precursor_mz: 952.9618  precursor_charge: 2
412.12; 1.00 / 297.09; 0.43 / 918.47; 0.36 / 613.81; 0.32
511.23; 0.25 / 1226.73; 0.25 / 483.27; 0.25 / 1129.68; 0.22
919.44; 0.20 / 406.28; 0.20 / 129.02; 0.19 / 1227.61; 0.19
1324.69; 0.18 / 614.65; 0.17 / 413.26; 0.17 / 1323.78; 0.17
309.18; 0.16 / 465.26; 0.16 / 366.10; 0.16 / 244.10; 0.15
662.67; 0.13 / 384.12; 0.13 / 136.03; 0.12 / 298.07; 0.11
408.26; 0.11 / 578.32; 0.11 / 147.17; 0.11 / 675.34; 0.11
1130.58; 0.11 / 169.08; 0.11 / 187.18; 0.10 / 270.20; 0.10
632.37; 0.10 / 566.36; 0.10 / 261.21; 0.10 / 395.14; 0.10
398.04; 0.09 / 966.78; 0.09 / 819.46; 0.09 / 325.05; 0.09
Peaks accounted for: y1 = 147.17 | y2 = 261.21 | y3 = 408.26 | y8 = 918.47 | y10 = 1129.68 | y11 = 1226.73 | y11++ = 613.81 | y12 = 1323.78 | y12++ = 662.67 | b2 = 169.08 | b3 = 297.09 | b4 = 412.12 | b5 = 511.23 | y1-H2O = 129.02 | y2-NH3 = 244.10 | y5-NH3 = 632.37 | b4-NH3 = 395.14 | a4 = 384.12 | a5 = 483.27 | b4 iso1 = 413.26 | y8 iso1 = 919.44 | y10 iso1 = 1130.58 | y11 iso1 = 1227.61
Putative peptide: [-17.0265]-QGQDVAPPPNPGDQIFNK
Match probability: 0.99
Runners-up: none in contention
Calculated mass: 1903.9064 Da
Neutral mass: 1903.909 Da
Order not fixed by the main ion series: Q1-G2, P9-N10, P11-I15

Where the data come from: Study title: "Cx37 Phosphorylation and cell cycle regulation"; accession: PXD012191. The sample was prepared from Mus musculus. The sample: strain: iRin37-WT (rat insulinoma cell line); material: cells, immunoprecipitated Cx37 gel band; genotype: doxycycline-inducible wild type Cx37; time: 24 h doxycycline induction; extract: Cx37 immunoprecipitation, in-gel trypsin digest. Recorded on Orbitrap Fusion Lumos. The fragment scans are low resolution (about ±0.5 m/z).